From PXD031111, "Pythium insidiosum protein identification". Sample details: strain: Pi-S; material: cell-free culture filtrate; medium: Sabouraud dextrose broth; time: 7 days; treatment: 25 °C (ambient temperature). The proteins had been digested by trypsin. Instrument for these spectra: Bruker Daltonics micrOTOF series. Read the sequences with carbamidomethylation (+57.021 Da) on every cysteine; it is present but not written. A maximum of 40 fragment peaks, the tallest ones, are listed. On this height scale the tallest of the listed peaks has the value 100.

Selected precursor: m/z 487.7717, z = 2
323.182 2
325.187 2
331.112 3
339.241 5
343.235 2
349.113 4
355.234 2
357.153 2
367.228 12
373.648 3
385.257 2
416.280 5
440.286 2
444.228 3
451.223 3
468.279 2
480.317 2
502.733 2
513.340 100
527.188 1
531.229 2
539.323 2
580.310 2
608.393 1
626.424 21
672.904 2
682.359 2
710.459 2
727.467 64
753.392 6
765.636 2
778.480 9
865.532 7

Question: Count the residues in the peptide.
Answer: The peptide is 9 residues long.

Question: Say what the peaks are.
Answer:
ion	m/z
b3-H2O+	331.112
b3+	349.113
y7-H2O++	355.234
y4+	416.280
y5+	513.340
y6+	626.424
y7-NH3+	710.459
y7+	727.467

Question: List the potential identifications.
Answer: SCTLPGVLK - high

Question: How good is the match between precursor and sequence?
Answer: Theoretical m/z = 487.7706, thus error = +2.2 ppm.

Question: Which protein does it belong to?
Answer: ADP-ribosylglycohydrolase (P43SY_011551, A0AAD5L7R0, Pythium insidiosum), residues 232 to 240.